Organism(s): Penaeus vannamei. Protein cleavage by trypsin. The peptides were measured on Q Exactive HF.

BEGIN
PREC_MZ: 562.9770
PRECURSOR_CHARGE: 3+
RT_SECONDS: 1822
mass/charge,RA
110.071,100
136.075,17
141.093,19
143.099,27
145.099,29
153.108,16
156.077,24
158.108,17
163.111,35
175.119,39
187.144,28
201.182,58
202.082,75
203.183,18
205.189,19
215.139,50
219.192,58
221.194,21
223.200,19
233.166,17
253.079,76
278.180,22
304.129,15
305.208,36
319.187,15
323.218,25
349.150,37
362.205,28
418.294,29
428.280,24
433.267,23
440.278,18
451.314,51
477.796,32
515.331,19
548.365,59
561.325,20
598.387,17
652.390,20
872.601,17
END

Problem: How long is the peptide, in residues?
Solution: Residues: 11.

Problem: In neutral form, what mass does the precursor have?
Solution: First m/z − 1.00728, then × 3: 1685.909 Da.

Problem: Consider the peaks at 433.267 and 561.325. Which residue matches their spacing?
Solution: The two peaks differ by 128.058; this matches glutamine (Q), residue mass 128.059.

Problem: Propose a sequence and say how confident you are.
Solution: (itraq8)-QQLM(ox)DVHQIVR
Probability correct: 99%

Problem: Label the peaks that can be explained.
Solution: 110.071 -> H immonium | 175.119 -> y1 | 433.267 -> b1 | 515.331 -> y4 | 561.325 -> b2 | 652.390 -> y5

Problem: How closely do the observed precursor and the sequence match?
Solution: m/z calculated: 562.9803. Resulting error: -5.8 ppm.

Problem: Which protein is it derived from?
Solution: TBC1 domain family member 15 (C7M84_015840, A0A423SPN3), residues 215 to 225.

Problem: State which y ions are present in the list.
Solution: y1, y4 and y5.